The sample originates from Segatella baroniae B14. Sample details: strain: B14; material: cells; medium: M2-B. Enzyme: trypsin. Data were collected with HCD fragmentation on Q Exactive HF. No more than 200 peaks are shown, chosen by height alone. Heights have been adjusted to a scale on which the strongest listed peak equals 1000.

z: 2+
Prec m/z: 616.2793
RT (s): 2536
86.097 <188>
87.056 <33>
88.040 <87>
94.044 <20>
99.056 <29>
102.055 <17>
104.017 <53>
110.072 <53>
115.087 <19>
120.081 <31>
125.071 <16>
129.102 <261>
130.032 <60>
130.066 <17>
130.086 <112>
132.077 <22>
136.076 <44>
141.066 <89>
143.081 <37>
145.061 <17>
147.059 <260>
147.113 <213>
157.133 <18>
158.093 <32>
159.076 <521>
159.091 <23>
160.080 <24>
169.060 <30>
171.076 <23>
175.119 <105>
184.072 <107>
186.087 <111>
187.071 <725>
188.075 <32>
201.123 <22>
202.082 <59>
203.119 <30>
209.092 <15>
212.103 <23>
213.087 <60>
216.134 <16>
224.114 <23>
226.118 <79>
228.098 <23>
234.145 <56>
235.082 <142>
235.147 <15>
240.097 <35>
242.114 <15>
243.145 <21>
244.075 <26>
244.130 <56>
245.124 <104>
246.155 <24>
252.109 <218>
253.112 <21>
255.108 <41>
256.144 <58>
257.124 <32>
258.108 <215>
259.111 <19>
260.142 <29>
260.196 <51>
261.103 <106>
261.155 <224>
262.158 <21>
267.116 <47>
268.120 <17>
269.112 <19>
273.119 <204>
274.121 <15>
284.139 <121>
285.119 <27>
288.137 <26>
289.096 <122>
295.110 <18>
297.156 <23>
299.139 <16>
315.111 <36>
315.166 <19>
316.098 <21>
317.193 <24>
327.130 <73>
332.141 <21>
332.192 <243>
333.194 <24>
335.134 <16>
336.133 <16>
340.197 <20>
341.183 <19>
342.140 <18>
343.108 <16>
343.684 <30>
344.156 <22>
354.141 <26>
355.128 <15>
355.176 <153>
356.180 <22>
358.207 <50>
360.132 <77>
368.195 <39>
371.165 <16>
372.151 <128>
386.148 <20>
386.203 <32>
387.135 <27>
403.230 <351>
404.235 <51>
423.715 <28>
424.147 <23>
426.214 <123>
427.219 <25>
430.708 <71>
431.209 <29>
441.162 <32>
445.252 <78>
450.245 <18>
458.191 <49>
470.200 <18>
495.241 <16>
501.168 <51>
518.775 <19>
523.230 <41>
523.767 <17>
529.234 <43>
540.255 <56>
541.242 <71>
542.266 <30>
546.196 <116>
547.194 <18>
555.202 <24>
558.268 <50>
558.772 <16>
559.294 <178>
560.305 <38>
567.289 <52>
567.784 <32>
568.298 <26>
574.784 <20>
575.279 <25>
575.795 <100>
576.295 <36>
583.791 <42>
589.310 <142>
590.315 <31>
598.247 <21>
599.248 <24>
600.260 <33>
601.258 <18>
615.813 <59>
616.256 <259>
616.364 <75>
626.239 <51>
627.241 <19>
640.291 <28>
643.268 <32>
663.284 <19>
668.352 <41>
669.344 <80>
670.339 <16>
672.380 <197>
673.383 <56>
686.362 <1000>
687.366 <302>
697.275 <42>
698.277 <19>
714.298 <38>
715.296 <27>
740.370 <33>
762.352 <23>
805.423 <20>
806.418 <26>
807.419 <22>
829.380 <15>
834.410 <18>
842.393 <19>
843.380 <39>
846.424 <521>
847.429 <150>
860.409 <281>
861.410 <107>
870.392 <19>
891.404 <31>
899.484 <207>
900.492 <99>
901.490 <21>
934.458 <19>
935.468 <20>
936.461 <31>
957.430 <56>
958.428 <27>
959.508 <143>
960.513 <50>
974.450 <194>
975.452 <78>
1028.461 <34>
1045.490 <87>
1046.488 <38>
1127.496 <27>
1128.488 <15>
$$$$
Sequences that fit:
* DAANC(pam)PWAANK | 90%
Intensity explained: 51%; Cleavages seen: 9 of 10; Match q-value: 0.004; Protein match: Glyceraldehyde-3-phosphate dehydrogenase (gap, D8DZJ1); Observed mass: 1230.544 Da; Order taken from the database: D1-A2
Assigned peaks: {"87.056": "immonium N", "88.040": "a1+", "115.087": "int AA-CO", "129.102": "y1-H2O+", "130.086": "y1-NH3+", "143.081": "int AA", "147.113": "y1+", "158.093": "int AN-CO", "159.076": "a2+", "159.091": "immonium W", "160.080": "a2+ M+1", "169.060": "b2-H2O+", "186.087": "int AN", "187.071": "b2+", "188.075": "b2+ M+1", "240.097": "b3-H2O+", "243.145": "y2-H2O+", "244.130": "y2-NH3+", "256.144": "int PW-CO", "257.124": "int AAN", "258.108": "b3+", "259.111": "b3+ M+1", "261.103": "int NC(pam)-CO", "261.155": "y2+", "262.158": "y2+ M+1", "284.139": "int PW", "289.096": "int NC(pam)", "315.166": "y3-NH3+", "332.192": "y3+", "333.194": "y3+ M+1", "343.684": "y6++", "344.156": "a4+", "354.141": "b4-H2O+", "355.128": "b4-NH3+", "355.176": "int PWA", "356.180": "int PWA M+1", "360.132": "int ANC(pam)", "372.151": "b4+", "386.148": "int NC(pam)P", "386.203": "y4-NH3+", "403.230": "y4+", "404.235": "y4+ M+1", "426.214": "int PWAA", "427.219": "int PWAA M+1", "430.708": "y7++", "431.209": "y7++ M+1", "540.255": "int PWAAN", "546.196": "b5+", "547.194": "b5+ M+1", "589.310": "y5+", "590.315": "y5+ M+1", "686.362": "y6+", "687.366": "y6+ M+1", "843.380": "y7-NH3+", "860.409": "y7+", "861.410": "y7+ M+1", "957.430": "y8-NH3+", "958.428": "y8-NH3+ M+1", "974.450": "y8+", "975.452": "y8+ M+1", "1028.461": "y9-NH3+", "1045.490": "y9+", "1046.488": "y9+ M+1"}